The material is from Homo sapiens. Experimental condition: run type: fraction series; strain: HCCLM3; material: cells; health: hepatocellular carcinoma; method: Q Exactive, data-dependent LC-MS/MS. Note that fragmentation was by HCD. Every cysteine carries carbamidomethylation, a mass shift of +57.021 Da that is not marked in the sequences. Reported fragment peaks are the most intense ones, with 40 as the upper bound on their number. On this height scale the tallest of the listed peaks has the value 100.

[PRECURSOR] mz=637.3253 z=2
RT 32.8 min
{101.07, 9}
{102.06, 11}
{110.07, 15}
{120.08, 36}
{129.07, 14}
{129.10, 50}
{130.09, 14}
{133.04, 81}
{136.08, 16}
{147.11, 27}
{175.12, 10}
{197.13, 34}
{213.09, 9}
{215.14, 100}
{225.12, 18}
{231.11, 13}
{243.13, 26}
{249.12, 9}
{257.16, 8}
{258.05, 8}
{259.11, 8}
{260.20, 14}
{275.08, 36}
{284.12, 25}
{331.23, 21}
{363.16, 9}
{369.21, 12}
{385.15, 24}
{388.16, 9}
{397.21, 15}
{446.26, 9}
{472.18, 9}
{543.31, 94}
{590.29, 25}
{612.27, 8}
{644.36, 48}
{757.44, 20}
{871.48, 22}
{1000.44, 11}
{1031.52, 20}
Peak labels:
102.06 a1
129.10 y1-H2O
130.09 y1-NH3
133.04 Imm-C(cam)
147.11 y1
213.09 internal PD
215.14 a2
225.12 b2-H2O
243.13 b2
260.20 y2
275.08 internal CN
284.12 internal PDA
331.23 y3
385.15 b3-H2O
388.16 internal ICN
397.21 internal PDAL
446.26 y4
543.31 y5
644.36 y6
757.44 y7
871.48 y8
1031.52 y9
Assignment: EICNLTPDALK - 99%
Mods: only the fixed ones | Molecular formula: C54H92N14O19S | Calculated mass: 1272.6384 Da | Precursor error: -1.8 ppm | Share of listed intensity explained: 73% | Bonds covered: 9 of 10 | Taxon: Homo sapiens | Order not shown by the fragments: E1-I2